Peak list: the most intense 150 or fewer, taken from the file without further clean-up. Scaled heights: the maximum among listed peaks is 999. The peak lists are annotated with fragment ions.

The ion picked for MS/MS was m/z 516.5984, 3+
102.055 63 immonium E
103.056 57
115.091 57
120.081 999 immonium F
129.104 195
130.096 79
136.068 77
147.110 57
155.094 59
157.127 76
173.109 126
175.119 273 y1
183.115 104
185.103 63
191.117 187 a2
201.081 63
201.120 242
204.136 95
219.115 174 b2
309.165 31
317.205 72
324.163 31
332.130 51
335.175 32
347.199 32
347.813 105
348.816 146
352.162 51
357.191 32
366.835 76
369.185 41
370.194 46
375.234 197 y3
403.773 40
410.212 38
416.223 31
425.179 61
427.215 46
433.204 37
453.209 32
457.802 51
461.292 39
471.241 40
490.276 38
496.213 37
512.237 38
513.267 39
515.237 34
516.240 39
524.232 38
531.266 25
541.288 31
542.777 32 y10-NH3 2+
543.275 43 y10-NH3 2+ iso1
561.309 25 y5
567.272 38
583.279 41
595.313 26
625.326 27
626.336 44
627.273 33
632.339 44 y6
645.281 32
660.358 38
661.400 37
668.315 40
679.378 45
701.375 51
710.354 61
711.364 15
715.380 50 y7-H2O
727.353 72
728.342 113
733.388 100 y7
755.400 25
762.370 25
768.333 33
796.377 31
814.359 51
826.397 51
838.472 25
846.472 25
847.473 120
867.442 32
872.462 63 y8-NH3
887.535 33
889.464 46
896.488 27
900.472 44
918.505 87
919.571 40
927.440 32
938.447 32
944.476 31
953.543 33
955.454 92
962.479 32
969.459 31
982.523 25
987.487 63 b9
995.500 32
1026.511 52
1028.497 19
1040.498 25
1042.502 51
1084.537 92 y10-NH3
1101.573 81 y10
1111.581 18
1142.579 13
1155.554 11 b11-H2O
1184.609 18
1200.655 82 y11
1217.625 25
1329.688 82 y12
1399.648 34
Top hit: FAEVPDRTAADSLR (99%)
Elemental formula: C66H106N20O23
Monoisotopic mass: 1546.7740 Da
Species: Corynebacterium glutamicum
Neutral mass: 1546.773 Da
Order not shown by the fragments: F1-A2, P5-R7, A10-D11, S12-L13

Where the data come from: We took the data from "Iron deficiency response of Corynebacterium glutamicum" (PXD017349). Derived from Corynebacterium glutamicum ATCC 13032. Sample conditions: strain: ATCC 13032; genotype: wild type; material: cells; medium: glucose minimal medium; time: late exponential phase; treatment: regular iron; dose: 36 µM iron. Protease used: trypsin. The instrument was TripleTOF 6600.